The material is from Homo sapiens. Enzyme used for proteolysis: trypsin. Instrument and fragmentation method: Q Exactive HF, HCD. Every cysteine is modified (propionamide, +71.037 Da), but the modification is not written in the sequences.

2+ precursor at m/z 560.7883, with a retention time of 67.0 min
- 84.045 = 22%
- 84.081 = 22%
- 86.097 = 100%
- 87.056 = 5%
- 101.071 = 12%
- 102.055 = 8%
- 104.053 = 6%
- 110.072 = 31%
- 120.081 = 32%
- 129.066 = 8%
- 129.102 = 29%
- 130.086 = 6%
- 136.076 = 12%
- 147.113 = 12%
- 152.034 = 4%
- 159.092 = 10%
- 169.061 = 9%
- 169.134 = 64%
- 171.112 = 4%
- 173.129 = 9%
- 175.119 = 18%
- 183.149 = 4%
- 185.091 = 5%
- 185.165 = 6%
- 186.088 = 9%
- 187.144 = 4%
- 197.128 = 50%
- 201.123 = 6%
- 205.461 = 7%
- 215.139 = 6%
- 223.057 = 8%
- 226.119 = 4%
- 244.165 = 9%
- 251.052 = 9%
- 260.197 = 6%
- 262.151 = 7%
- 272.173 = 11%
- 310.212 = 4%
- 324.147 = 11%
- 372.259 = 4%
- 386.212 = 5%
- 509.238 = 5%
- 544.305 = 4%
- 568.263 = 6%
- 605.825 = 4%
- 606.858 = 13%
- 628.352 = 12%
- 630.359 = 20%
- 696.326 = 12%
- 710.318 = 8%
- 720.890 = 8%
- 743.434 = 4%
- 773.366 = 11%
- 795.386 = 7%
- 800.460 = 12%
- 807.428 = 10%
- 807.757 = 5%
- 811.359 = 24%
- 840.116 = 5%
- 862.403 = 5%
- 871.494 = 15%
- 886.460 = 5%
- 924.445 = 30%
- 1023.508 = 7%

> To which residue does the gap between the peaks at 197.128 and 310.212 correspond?
For a gap of 113.084, the match is leucine or isoleucine (L/I), with residue mass 113.084.

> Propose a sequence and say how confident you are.
PVITSNCTSK
Match confidence: near certain

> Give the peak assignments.
84.081 is Imm-K-NH3 | 86.097 is Imm-L/I | 87.056 is Imm-N | 129.102 is y1-H2O | 130.086 is y1-NH3 | 147.113 is y1 | 169.134 is a2 | 197.128 is b2 | 310.212 is b3 | 509.238 is y4 | 710.318 is y6 | 811.359 is y7 | 924.445 is y8 | 1023.508 is y9

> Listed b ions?
b2 and b3.

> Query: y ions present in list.
y1, y4, y6, y7, y8 and y9.